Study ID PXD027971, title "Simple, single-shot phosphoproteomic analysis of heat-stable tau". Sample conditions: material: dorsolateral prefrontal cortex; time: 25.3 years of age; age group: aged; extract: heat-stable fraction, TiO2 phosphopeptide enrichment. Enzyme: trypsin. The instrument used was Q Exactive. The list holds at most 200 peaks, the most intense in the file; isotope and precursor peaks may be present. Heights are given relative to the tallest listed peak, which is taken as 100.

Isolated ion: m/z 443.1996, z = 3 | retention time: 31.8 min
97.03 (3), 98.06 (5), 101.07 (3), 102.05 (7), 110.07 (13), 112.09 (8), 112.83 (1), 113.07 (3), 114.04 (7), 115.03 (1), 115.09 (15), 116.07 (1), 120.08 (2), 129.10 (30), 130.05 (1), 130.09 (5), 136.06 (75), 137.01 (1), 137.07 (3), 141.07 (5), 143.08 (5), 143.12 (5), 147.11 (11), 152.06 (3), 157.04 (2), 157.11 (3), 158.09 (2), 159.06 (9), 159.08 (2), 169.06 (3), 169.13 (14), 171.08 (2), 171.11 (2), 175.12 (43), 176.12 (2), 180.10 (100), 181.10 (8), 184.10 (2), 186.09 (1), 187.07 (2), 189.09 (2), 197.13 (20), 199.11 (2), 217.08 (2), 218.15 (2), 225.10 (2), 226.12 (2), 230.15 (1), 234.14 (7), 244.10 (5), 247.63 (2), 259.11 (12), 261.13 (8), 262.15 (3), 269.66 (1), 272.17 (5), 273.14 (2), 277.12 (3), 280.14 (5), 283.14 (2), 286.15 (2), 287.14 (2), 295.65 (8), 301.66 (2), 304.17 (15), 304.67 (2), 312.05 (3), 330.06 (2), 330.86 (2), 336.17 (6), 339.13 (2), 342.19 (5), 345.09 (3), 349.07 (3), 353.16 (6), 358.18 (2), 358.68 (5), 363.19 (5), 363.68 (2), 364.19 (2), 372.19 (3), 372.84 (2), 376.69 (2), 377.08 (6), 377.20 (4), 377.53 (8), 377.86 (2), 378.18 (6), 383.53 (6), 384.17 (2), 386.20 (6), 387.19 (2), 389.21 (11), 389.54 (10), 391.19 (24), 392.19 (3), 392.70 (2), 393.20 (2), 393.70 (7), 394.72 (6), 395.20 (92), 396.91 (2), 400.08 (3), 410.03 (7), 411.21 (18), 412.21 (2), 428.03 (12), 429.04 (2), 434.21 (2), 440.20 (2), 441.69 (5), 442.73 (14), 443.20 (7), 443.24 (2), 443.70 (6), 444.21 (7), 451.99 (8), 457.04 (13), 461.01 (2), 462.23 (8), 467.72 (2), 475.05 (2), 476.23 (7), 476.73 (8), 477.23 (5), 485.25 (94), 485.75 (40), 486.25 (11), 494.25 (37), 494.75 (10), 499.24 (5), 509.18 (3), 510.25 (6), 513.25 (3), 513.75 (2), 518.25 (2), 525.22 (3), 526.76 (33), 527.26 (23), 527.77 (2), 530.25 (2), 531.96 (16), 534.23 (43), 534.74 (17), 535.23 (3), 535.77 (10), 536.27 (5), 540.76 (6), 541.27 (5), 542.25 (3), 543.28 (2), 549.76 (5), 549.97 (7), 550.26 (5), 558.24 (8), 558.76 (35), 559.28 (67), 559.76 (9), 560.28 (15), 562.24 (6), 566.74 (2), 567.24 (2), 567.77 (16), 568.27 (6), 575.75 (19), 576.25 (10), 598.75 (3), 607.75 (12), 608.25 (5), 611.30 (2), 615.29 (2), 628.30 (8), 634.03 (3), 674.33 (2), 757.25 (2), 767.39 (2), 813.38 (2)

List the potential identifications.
{"LM[Oxidation]GQRS[Phospho]PASER": "firm"}

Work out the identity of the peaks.
175.12: y1 +R | 391.19: y3 +SE | 462.23: y4 +A | 559.28: y5 +P | 280.14: y5^2 | 534.23: y9^2 | 607.75: y10^2 +M[Oxidation] | 261.13: b2 +LM[Oxidation] | 301.66: b5^2 +GQR | 157.11: y1-H2O | 158.09: y1-NH3 | 286.15: y2-H2O | 542.25: y5-NH3 | 628.30: y6-H3PO4 | 392.70: y7-H3PO4^2 | 485.25: y9-H3PO4^2 | 525.22: y9-H2O^2 | 558.76: y10-H3PO4^2 | 575.75: y10-CH4SO^2 | 598.75: y10-H2O^2 | 197.13: b2-CH4SO | 336.17: b6-H3PO4^2 | 443.20: precursor^3 | 342.19: internal GQR | 509.18: internal GQRS[Phospho] | 101.07: Q immonium | 102.05: E immonium | 112.09: R-NH3 immonium | 176.12: y1 13C | 392.19: y3 13C | 485.75: y9-H3PO4^2 13C | 486.25: y9-H3PO4^2 13C2 | 534.74: y9^2 13C | 535.23: y9^2 13C2 | 560.28: y5 13C | 576.25: y10-CH4SO^2 13C | 608.25: y10^2 13C

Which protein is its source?
N-deacetylase and N-sulfotransferase 1 (NDST1, F6PL92, Macaca mulatta), residues 543 to 553 (shared; other genes: 2).